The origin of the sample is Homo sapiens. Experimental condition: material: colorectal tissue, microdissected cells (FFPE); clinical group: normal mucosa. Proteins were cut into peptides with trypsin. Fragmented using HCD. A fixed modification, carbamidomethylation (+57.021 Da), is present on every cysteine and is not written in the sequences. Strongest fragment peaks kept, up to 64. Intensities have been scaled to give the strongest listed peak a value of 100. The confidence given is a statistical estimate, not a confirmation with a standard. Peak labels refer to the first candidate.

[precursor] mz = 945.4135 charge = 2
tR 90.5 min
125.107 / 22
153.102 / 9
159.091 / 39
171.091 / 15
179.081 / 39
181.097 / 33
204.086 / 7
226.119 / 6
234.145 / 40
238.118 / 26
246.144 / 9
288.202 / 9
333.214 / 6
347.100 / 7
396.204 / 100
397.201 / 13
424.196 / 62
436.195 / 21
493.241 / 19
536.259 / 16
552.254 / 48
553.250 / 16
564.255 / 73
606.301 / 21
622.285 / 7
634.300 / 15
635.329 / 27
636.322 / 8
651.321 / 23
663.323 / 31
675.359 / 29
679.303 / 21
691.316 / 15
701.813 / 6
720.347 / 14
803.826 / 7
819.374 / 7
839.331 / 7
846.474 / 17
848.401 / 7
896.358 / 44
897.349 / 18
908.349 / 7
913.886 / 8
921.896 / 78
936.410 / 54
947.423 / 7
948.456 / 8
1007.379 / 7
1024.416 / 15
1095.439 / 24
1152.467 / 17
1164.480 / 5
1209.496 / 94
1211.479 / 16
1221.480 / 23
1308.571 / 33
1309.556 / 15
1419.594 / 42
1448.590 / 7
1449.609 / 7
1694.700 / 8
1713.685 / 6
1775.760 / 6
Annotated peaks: 234.145 y2 | 333.214 y3 | 493.241 y4 | 622.285 y5 | 679.303 y6 | 839.331 y7 | 896.358 y8 | 1024.416 y9 | 1095.439 y10 | 1152.467 y11 | 1209.496 y12 | 1308.571 y13 | 1007.379 y9-NH3 | 1419.594 y14-NH3 | 436.195 b4-H2O | 564.255 b5-H2O | 663.323 b6-H2O | 720.347 b7-H2O | 848.401 b9-H2O | 936.410 p-H2O++ | 347.100 CGE internal | 159.091 immonium W
Candidate: (ac)-PAGWQVGGAQGCGECVSK (prob. 0.99)
Mods: acetylation on the N-terminus
Calculated mass: 1888.8196 Da
Bonds covered: 12 of 17
Taxon: Homo sapiens